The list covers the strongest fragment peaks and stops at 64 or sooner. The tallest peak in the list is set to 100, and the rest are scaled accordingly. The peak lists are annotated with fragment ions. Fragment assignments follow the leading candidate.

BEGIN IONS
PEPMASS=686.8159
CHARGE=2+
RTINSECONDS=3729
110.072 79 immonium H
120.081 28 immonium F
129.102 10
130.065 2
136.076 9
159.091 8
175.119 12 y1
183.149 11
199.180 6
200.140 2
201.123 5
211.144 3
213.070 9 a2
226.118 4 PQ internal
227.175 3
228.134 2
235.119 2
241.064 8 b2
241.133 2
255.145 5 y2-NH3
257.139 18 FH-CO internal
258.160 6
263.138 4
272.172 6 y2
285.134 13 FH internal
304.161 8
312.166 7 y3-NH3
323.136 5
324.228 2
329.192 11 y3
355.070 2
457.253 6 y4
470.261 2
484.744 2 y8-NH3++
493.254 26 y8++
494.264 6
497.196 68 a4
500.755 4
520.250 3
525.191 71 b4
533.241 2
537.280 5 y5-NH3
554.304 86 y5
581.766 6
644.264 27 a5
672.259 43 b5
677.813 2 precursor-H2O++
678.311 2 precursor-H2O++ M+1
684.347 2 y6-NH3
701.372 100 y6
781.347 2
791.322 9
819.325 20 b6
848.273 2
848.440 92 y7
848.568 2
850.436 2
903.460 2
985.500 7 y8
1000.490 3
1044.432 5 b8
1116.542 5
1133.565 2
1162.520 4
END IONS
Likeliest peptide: C(+39.99)PFHFFPQGPR 75%

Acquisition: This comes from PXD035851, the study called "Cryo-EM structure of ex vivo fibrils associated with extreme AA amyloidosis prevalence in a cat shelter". Sample organism: Felis catus. AA amyloid fibrils were extracted post-mortem from the kidney of a domestic short hair cat that died of renal failure in a shelter with high AA amyloidosis prevalence. The fibril extract was analysed by cryo-EM for structure and by LC-MS/MS to identify the fibril protein (serum amyloid A). There is a single proteomics run and no comparison groups. Sample details: strain: domestic short hair; material: kidney; health: AA amyloidosis with renal failure; setting: animal shelter. Proteolysis was carried out with trypsin. MS instrument: Q Exactive | fragmentation: HCD.